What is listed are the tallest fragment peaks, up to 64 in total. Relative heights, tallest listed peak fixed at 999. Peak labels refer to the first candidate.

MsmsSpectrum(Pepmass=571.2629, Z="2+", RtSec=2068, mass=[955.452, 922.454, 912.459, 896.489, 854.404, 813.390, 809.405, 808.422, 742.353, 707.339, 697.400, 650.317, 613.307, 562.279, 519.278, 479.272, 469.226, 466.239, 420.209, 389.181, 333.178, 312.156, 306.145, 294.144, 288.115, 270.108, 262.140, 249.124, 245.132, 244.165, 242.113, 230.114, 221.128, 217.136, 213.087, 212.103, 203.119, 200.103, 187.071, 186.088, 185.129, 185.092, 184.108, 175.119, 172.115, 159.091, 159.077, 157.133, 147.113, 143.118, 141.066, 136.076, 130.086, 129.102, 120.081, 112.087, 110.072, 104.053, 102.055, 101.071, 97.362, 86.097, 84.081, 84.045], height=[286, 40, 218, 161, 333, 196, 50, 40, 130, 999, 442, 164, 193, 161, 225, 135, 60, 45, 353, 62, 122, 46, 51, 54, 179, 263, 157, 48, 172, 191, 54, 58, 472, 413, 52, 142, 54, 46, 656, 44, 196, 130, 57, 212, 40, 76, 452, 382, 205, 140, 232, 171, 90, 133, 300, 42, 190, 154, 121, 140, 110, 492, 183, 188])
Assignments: 147.113: y1 +K, 262.140: y2 +D, 333.178: y3 +A, 420.209: y4 +S, 519.278: y5 +V, 650.317: y6 +M, 707.339: y7 +G, 854.404: y8 +F, 955.452: y9 +T, 187.071: b2 +GE, 288.115: b3 +T, 129.102: y1-H2O, 130.086: y1-NH3, 469.226: y9-H2O²⁺, 270.108: b3-H2O, 159.077: a2, 221.128: TF-CO internal, 249.124: TF internal, 306.145: TFG internal, 84.045: immonium E-H2O, 84.081: immonium K-NH3, 102.055: immonium E, 104.053: immonium M, 120.081: immonium F
Plausible peptides: {"GETFGMVSADK": "very strong, 99%"}
Elemental formula: C48H76N12O18S; Calculated monoisotopic mass: 1140.5121 Da; Precursor mass error: -0.8 ppm; Bond coverage: 9 of 10; From protein: peptidoglycan glycosyltransferase (Pden_2033, A1B3N1); Location: 115-125; Protein's organism: Paracoccus denitrificans; Precursor neutral mass: 1140.511 Da
Another precursor seems to contribute: QTVAEFYQR (2+), giving 175.119: y1, 230.114: b2, 466.239: y3, 613.307: y4, 742.353: y5, 813.390: y6, 912.459: y7

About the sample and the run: The sample derives from Paracoccus denitrificans SD1. The study asks which enzymes let Paracoccus denitrificans grow on the PET monomer ethylene glycol. Label-free whole-cell proteomics compared cells grown on ethylene glycol with cells grown on glyoxylate, and also profiled laboratory-evolved strains grown on ethylene glycol. Recorded for this sample: material: cells. Proteins were proteolysed with trypsin. For these measurements the instrument was Orbitrap Exploris 480 and fragmentation was done by HCD.